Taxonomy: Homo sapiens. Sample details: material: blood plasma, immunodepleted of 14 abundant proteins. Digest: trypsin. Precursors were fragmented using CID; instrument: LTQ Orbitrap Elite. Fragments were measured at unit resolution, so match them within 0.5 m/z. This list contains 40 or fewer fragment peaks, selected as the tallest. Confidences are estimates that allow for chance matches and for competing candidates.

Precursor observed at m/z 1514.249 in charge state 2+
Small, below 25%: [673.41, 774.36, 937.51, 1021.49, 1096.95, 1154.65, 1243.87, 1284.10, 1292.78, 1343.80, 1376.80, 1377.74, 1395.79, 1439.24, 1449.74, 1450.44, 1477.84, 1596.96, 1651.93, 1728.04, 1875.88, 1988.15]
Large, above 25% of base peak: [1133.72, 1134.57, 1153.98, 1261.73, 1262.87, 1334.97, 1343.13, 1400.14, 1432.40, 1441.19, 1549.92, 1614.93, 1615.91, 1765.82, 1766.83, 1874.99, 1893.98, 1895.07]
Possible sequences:
1. MPITYDN(+0.98)GFLFIHTDKPVYTPDQSVK: 60%
2. MPITYDNGFLFIHTDKPVYTPDQSVK at M+1: 15%
The extra dalton could be deamidation or an isotope peak.
What each peak is under the best match:
1261.73	y11
1133.72	y10
1614.93	y14
1153.98	y20^2 or b10
1134.57	y10 M+1
1615.91	y14 M+1
1334.97	y23-H2O^2
1400.14	y24^2
1262.87	y11 M+1
1874.99	y16
1441.19	b25^2
1343.80	y23^2
774.36	y7
1477.84	y13
1728.04	y15
937.51	y8
1875.88	y16 M+1
1096.95	y19^2
1596.96	y14-H2O
1376.80	y12
1243.87	y11-H2O
1651.93	b14
673.41	y6
1988.15	y17
1395.79	b12-H2O
1284.10	b22^2 or y22-H2O^2